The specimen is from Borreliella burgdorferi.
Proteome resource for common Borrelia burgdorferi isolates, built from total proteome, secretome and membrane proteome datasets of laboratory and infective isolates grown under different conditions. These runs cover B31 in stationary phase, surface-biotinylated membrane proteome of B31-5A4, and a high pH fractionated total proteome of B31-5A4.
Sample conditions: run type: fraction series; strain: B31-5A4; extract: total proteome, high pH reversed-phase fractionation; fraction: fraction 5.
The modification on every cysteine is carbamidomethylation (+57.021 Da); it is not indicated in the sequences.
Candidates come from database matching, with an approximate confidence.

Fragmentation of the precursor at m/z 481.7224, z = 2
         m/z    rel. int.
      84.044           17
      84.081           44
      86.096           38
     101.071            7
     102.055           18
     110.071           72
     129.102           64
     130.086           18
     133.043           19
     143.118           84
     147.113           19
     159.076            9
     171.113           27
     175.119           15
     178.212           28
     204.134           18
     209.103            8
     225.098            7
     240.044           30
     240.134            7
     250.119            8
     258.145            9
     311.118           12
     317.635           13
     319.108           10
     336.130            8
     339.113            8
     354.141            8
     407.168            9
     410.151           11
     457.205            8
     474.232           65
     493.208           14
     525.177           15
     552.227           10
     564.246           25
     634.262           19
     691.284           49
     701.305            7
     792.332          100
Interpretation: no peptide assigned
Precursor neutral mass: 961.430 Da